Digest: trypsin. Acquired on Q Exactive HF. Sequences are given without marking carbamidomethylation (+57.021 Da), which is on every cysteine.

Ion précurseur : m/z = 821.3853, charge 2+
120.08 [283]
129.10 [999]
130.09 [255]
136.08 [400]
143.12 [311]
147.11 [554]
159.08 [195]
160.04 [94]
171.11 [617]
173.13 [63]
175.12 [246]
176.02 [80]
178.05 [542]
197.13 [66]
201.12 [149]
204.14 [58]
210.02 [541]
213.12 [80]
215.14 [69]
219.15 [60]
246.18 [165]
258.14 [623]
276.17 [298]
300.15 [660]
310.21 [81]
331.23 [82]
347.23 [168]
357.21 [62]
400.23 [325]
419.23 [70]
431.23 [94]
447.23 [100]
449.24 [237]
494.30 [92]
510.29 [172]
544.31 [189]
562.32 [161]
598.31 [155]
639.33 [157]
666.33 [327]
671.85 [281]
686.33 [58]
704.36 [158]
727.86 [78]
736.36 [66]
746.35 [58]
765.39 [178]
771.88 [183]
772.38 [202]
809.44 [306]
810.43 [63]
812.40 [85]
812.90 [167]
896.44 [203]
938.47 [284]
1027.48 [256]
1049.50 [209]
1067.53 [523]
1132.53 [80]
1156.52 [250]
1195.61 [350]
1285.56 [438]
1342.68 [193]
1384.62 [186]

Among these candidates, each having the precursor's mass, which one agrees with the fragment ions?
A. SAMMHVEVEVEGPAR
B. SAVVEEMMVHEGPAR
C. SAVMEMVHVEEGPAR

Option B, SAVVEEMMVHEGPAR. In terms of matched b and y ions, the counts are 3 for A, 13 for B and 5 for C.

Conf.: strong
Ion assignments:
258.14,b3
1285.56,y11
666.33,y6
400.23,y4
1027.48,y9
1156.52,y10
175.12,y1
896.44,y8
159.08,b2
1384.62,y12
765.39,y7
812.40,precursor-H2O 2+
357.21,b4
746.35,b7